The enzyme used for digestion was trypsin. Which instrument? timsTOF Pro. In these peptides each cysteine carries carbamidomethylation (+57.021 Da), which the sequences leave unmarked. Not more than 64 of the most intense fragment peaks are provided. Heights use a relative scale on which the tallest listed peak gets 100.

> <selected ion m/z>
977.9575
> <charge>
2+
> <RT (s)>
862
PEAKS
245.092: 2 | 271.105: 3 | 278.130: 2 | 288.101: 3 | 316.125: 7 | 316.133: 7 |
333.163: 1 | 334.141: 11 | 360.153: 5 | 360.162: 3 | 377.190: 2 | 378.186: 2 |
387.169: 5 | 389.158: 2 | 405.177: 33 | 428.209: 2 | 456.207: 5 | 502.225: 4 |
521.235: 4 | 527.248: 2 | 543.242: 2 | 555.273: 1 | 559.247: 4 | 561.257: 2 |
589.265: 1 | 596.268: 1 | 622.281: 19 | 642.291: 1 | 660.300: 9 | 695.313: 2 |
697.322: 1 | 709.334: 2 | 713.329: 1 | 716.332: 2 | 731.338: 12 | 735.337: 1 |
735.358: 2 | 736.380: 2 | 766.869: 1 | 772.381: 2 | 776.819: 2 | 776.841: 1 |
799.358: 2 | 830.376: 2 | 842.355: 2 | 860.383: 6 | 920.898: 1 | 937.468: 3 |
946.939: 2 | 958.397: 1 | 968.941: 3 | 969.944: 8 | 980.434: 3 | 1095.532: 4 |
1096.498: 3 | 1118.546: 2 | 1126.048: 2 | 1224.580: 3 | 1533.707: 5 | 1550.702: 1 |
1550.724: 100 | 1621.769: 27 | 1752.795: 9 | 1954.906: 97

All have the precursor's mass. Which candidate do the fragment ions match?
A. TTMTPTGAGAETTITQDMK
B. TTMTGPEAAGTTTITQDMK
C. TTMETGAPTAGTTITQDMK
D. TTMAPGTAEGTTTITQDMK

Which one? D, TTMAPGTAEGTTTITQDMK. The number of matched b and y ions is 7 for A, 10 for B, 7 for C and 16 for D.

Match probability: 0.99
Fragment annotation:
316.133: b3-H2O
334.141: b3
387.169: b4-H2O
405.177: b4
456.207: internal PGTAE
502.225: b5
521.235: y4
559.247: b6
622.281: y5
642.291: b7-H2O
660.300: b7
713.329: b8-H2O
731.338: b8
735.358: y6
766.869: y15-H2O++
842.355: b9-H2O
860.383: b9
937.468: y8
968.941: p-H2O++
1095.532: y10
1224.580: y11
1533.707: y15-NH3
1550.724: y15
1621.769: y16
1752.795: y17
1954.906: p